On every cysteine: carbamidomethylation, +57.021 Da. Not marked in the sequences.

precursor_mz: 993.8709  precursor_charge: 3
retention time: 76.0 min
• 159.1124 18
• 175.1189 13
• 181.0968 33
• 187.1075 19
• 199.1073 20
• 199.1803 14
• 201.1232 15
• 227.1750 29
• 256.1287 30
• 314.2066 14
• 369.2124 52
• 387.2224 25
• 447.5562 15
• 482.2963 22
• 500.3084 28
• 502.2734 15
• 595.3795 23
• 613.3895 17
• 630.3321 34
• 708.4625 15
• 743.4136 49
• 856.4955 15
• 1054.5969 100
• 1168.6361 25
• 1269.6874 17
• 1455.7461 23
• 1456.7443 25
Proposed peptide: SVSLIILLTDGDPTVGETNPTIIQNNVR, 90%
Mods: none | Matched intensity: 98% | Bonds covered: 13 of 27 | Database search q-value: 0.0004 | From protein: Inter alpha-trypsin inhibitor, heavy chain 4 (Itih4, A6X935)
Fragment assignments: {"1054.5969": "y9", "369.2124": "b4-H2O", "743.4136": "y6", "630.3321": "y5", "181.0968": "PT-H2O internal", "256.1287": "b3-H2O", "227.1750": "LI internal", "500.3084": "b5", "387.2224": "b4", "1456.7443": "y13 iso1", "1168.6361": "y10", "595.3795": "b6-H2O", "1455.7461": "y13", "482.2963": "b5-H2O", "199.1073": "PT internal", "187.1075": "b2", "159.1124": "a2", "1269.6874": "y11", "613.3895": "b6", "708.4625": "b7-H2O", "856.4955": "y7", "502.2734": "y4", "201.1232": "SL internal", "314.2066": "SLI internal", "199.1803": "LI-CO internal", "175.1189": "y1"}

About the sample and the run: The sample analysed here came from Mus musculus. The study used heparin affinity proteomics to identify heparin-binding proteins in pancreas and plasma of normal mice and mice with caerulein-induced acute pancreatitis. This dataset covers the heparin-bound fraction of plasma from normal mice and mice with acute pancreatitis. Sample details: strain: CD1; material: plasma; extract: heparin-bound fraction; health: normal pancreas. Enzyme: trypsin. Spectra from Q Exactive.